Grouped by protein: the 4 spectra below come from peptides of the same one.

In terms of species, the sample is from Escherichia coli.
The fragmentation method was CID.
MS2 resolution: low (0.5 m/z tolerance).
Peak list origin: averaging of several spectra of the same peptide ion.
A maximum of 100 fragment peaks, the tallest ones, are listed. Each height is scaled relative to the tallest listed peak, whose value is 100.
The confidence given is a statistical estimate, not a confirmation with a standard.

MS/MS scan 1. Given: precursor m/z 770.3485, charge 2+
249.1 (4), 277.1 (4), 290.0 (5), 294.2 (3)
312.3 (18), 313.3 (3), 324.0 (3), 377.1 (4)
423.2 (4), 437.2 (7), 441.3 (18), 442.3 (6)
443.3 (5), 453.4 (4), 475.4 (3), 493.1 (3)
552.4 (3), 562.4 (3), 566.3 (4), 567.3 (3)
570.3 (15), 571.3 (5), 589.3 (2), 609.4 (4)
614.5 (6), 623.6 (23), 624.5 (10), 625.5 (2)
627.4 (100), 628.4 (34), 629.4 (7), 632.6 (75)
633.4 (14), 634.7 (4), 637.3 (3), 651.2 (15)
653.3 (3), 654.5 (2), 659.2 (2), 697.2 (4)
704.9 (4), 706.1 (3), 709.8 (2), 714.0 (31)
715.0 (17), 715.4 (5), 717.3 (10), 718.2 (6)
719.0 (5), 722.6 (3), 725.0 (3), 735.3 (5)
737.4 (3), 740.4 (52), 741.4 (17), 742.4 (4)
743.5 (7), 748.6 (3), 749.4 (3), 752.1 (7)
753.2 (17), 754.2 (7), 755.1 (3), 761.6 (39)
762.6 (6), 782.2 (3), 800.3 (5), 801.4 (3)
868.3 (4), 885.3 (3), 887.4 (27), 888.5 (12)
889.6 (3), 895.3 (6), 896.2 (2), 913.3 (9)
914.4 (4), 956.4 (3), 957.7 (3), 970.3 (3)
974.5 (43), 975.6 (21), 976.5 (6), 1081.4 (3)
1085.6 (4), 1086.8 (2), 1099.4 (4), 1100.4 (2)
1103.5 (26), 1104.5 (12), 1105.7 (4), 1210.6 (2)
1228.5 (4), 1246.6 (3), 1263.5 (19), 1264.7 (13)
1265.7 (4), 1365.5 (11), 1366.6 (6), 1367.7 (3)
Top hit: IYC(cam)ESFLGEEHR
Conf.: 99%
Peak annotations:
249.1 → a2
277.1 → b2
294.2 → y2-H2O
312.3 → y2
423.2 → y3-H2O
437.2 → b3
441.3 → y3
442.3 → y3 M+1
566.3 → b4
570.3 → y4
571.3 → y4 M+1
609.4 → y5-H2O
627.4 → y5
628.4 → y5 M+1
632.6 → y10(2+)
653.3 → b5
714.0 → y11(2+)
740.4 → y6
741.4 → y6 M+1
761.6 → prec-H2O(2+)
800.3 → b6
801.4 → b6 M+1
887.4 → y7
888.5 → y7 M+1
913.3 → b7
914.4 → b7 M+1
956.4 → y8-H2O
974.5 → y8
975.6 → y8 M+1
1081.4 → b9-H2O
1085.6 → y9-H2O
1099.4 → b9
1100.4 → b9 M+1
1103.5 → y9
1104.5 → y9 M+1
1210.6 → b10-H2O
1228.5 → b10
1246.6 → y10-NH3
1263.5 → y10
1264.7 → y10 M+1
1365.5 → b11
1366.6 → b11 M+1

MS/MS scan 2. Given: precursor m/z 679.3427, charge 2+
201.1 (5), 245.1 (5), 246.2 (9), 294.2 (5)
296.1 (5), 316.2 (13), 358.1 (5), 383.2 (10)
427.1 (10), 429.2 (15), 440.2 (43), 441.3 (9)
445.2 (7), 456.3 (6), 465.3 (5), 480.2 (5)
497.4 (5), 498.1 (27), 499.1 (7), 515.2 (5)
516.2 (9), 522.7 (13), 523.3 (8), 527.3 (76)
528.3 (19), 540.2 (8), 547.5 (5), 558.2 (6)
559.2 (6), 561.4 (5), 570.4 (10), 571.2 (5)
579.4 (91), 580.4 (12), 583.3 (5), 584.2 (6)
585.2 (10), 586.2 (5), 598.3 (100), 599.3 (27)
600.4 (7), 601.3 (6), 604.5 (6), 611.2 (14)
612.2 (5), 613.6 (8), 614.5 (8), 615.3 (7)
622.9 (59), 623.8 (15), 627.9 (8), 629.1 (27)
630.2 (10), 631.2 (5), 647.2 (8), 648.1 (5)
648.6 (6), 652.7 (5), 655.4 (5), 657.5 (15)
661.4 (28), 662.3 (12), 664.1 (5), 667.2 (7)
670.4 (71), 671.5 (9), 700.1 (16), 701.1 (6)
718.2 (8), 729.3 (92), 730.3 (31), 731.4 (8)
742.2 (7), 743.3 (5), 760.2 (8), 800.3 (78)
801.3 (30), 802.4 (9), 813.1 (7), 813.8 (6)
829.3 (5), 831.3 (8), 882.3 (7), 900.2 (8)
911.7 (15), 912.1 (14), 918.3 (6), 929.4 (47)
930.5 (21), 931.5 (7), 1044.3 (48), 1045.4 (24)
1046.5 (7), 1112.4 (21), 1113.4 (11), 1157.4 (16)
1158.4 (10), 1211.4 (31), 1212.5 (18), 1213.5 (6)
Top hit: ISLDEAMASGHVK
Conf.: 99%
Peak annotations:
201.1 → b2
246.2 → y2
296.1 → b3-H2O
383.2 → y3
429.2 → b4
440.2 → y4
441.3 → y4 M+1
465.3 → y9(2+)
522.7 → y10(2+)
527.3 → y5
528.3 → y5 M+1
540.2 → b5-H2O
558.2 → b5
579.4 → y11(2+)
598.3 → y6
599.3 → y6 M+1
611.2 → b6-H2O
612.2 → b6-H2O M+1
622.9 → y12(2+)
629.1 → b6
630.2 → b6 M+1
670.4 → prec-H2O(2+)
729.3 → y7
730.3 → y7 M+1
742.2 → b7-H2O
760.2 → b7
800.3 → y8
801.3 → y8 M+1
831.3 → b8
900.2 → b9-H2O
918.3 → b9
929.4 → y9
930.5 → y9 M+1
1044.3 → y10
1045.4 → y10 M+1
1112.4 → b11
1113.4 → b11 M+1
1157.4 → y11
1158.4 → y11 M+1
1211.4 → b12
1212.5 → b12 M+1

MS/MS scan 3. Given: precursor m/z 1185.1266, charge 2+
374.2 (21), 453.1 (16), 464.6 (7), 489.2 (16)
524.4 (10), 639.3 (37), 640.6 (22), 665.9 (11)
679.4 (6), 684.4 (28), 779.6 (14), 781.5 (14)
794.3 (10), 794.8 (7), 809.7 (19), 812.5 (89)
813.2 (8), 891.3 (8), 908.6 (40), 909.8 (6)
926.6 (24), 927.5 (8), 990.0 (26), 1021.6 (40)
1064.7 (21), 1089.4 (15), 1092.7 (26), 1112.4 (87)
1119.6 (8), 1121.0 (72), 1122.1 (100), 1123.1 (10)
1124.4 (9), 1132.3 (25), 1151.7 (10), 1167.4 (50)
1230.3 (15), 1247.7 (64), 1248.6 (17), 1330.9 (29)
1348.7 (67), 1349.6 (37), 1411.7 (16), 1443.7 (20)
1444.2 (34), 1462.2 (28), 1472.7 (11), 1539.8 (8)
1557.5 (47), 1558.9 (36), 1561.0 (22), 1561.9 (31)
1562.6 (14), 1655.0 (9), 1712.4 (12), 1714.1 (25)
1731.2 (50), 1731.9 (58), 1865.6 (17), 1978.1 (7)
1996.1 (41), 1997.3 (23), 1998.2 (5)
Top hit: KGGPLADGIVITPSHNPPEDGGIK
Conf.: 99%
Peak annotations:
374.2 → y4
453.1 → b5
489.2 → y5
524.4 → b6
639.3 → b7
665.9 → y13-H2O(2+)
679.4 → b8-NH3
779.6 → b16(2+)
781.5 → a9
809.7 → b9
812.5 → y8
908.6 → b10
926.6 → y9
927.5 → y9 M+1
1021.6 → b11
1092.7 → y22(2+)
1112.4 → b23(2+) or y23-H2O(2+)
1121.0 → y23(2+)
1247.7 → y12
1248.6 → y12 M+1
1348.7 → y13
1349.6 → y13 M+1
1443.7 → b15 or y14-H2O
1539.8 → b16-H2O
1561.0 → y15
1655.0 → b17
1714.1 → y17-NH3
1731.2 → y17
1978.1 → b20-H2O
1996.1 → b20

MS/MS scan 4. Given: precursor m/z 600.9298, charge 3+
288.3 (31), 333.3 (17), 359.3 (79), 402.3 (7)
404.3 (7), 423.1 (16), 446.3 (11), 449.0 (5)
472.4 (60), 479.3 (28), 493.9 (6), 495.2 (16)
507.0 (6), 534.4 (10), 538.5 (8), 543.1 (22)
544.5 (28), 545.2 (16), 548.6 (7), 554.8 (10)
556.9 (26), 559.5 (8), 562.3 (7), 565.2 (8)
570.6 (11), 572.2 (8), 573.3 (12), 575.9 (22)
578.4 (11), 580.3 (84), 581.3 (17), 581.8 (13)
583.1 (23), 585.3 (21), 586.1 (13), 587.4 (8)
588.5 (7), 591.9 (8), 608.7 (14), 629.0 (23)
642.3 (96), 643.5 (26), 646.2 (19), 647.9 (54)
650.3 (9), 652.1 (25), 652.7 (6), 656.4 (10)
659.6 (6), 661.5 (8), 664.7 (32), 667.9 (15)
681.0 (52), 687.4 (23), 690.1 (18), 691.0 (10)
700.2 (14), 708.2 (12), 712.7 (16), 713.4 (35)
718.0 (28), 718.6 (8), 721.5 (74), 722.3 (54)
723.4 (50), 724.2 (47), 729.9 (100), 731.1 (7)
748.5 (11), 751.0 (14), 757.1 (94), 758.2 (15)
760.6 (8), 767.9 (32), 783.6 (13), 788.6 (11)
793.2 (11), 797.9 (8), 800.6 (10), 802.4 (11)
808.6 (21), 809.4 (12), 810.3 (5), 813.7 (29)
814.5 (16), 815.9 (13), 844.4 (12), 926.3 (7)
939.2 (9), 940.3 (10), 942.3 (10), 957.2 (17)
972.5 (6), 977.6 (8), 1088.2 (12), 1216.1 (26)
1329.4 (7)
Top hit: M(ox)DC(cam)SSEC(cam)AMAGLLALR
Conf.: 99%
Peak annotations:
288.3 → y2
359.3 → y3
423.1 → b3 or y8(2+)
472.4 → y4
479.3 → b8(2+)
538.5 → y10(2+)
580.3 → b10(2+)
585.3 → y5
608.7 → b11(2+)
642.3 → y6
646.2 → y12(2+)
656.4 → b12-H2O(2+)
690.1 → y13(2+)
708.2 → b6-H2O
713.4 → y7
721.5 → b13(2+)
748.5 → b14-H2O(2+)
757.1 → b14(2+)
844.4 → y8
957.2 → b8
1088.2 → b9
1329.4 → b12

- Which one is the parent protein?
  Phosphoglucomutase (pgm, P36938).

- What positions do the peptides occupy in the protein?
  KGGPLADGIVITPSHNPPEDGGIK (133-156), ISLDEAMASGHVK (191-203), MDCSSECAMAGLLALR (279-294), IYCESFLGEEHR (517-528).

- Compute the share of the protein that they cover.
  They cover 12% of the protein, 65 of its 546 residues.